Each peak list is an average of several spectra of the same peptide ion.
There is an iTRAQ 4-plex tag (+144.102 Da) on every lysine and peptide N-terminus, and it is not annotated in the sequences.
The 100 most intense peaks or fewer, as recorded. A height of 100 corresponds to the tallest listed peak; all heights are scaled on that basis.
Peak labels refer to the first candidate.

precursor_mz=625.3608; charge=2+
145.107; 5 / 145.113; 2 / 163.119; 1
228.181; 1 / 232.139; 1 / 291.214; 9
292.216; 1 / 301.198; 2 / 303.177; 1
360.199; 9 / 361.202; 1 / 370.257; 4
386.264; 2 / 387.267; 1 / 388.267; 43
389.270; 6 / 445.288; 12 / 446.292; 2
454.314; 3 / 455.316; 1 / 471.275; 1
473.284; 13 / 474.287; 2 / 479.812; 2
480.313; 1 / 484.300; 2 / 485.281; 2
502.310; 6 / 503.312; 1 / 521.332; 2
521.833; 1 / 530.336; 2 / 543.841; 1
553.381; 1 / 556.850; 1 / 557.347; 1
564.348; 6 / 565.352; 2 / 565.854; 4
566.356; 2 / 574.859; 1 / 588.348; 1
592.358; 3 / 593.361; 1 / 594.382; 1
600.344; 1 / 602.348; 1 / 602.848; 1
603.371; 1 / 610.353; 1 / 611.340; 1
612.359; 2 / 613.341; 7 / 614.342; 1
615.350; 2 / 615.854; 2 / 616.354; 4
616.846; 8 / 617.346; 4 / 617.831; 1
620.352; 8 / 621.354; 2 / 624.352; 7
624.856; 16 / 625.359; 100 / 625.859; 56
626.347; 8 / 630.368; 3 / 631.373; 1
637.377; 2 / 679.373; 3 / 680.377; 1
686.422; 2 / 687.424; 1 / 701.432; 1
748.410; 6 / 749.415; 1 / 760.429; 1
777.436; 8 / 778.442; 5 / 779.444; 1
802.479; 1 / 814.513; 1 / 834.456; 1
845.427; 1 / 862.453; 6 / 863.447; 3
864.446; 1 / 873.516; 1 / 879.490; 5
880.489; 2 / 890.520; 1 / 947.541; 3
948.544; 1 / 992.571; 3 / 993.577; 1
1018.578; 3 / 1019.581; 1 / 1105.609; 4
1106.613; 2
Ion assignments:
| m/z | ion |
|---|---|
| 291.214 | y1 |
| 388.267 | y2 |
| 502.310 | y3 |
| 630.368 | y4 |
| 777.436 | y5 |
| 890.520 | y6 |
| 947.541 | y7 |
| 1018.578 | y8 |
| 232.139 | b1 |
| 303.177 | b2 |
| 360.199 | b3 |
| 473.284 | b4 |
| 620.352 | b5 |
| 748.410 | b6 |
| 862.453 | b7 |
| 370.257 | y2-H2O |
| 484.300 | y3-H2O |
| 485.281 | y3-NH3 |
| 612.359 | y4-H2O |
| 613.341 | y4-NH3 |
| 845.427 | b7-NH3 |
| 445.288 | a4 |
| 592.358 | a5 |
| 834.456 | a7 |
| 616.354 | p-H2O++ |
| 616.846 | p-NH3++ |
| 625.359 | p++ |
| 145.107 | whole tag |
| 292.216 | y1 13C |
| 361.202 | b3 13C |
| 389.270 | y2 13C |
| 446.292 | a4 13C |
| 474.287 | b4 13C |
| 503.312 | y3 13C |
| 593.361 | a5 13C |
| 614.342 | y4-NH3 13C |
| 617.346 | p-NH3++ 13C |
| 621.354 | b5 13C |
| 625.859 | p++ 13C |
| 631.373 | y4 13C |
| 749.415 | b6 13C |
| 778.442 | y5 13C |
| 779.444 | y5 13C2 |
| 863.447 | b7 13C |
| 864.446 | b7 13C2 |
| 948.544 | y7 13C |
| 1019.581 | y8 13C |
Assignment: SAGLFQNPK
Assignment confidence: 0.99
Bonds covered: 8 of 8

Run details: The specimen is from Plasmodium falciparum. The experiment used HCD for fragmentation.